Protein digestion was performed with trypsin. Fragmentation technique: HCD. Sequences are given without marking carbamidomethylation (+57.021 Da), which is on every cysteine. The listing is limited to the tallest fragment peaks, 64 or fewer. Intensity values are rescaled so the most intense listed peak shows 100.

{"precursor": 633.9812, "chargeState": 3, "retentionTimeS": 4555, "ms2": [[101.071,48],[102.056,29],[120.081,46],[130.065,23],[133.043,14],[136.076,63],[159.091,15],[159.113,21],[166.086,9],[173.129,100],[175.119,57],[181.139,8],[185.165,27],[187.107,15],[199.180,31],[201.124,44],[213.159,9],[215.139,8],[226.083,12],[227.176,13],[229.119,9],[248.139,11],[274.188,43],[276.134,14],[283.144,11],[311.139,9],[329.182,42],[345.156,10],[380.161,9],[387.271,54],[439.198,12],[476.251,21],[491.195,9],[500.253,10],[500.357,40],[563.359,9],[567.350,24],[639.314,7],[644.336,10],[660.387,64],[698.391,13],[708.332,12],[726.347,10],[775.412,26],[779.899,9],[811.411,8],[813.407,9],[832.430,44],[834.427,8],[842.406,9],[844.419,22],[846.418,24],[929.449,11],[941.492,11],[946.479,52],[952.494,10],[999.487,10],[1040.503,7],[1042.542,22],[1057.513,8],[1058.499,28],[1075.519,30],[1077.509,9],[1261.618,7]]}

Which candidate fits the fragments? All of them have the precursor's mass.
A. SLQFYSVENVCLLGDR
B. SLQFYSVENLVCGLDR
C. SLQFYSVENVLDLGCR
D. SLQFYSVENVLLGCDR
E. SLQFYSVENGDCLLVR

E.

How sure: firm, 99%
Interpreted peaks: y1 (175.12), y2 (274.19), y3 (387.27), y4 (500.36), y5 (660.39), y6 (775.41), y7 (832.43), y8 (946.48), y9 (1075.52), y11 (1261.62), b2 (201.12), b3 (329.18), b4 (476.25), b5 (639.31), b6 (726.35), y8-NH3 (929.45), y9-H2O (1057.51), y9-NH3 (1058.50), b6-H2O (708.33), a2 (173.13), int(SV-CO) (159.11), int(LV-CO) (185.17), int(SV) (187.11), int(LL-CO) (199.18), int(LV) (213.16), int(LL) (227.18), int(VE) (229.12), int(QF-CO) (248.14), int(QF) (276.13), int(FY-CO) (283.14), int(FY) (311.14), int(QFY) (439.20), imm Q (101.07), imm E (102.06), imm F (120.08), imm C(cam) (133.04), imm Y (136.08)